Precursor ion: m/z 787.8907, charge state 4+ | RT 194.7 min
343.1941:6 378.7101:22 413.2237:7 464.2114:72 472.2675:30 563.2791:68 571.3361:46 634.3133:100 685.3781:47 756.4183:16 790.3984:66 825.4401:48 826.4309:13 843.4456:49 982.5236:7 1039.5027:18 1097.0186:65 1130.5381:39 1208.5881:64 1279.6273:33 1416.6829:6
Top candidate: RFPAVNASIDGNDIVYHGFADVGVAVSSDR
Estimated probability: 99%
Theoretical neutral mass: 3147.5374 Da | Explained intensity: 99% | Measured neutral mass: 3147.534 Da | Order not shown by the fragments: R1-A4, G11-Y16, G18-D21, S27-R30
Labelled peaks: 343.1941: b6++; 378.7101: b7++; 413.2237: b8-H2O++; 464.2114: y4+; 472.2675: b4+; 563.2791: y5+; 571.3361: b5+; 634.3133: y6+; 685.3781: b6+; 756.4183: b7+; 790.3984: y8+; 825.4401: b8-H2O+; 826.4309: b8-NH3+; 843.4456: b8+; 1039.5027: y20++; 1097.0186: y21++; 1130.5381: b21++; 1208.5881: b23++; 1279.6273: y13+; 1416.6829: y14+

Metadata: Source species: Pseudomonas putida KT2440. Sample details: strain: PaW85 (KT2440 isogenic); material: whole cells; genotype: truA deletion; medium: M9 glucose + casamino acids; time: mid-log phase. Proteins were digested with trypsin. These spectra were measured on LTQ Orbitrap XL.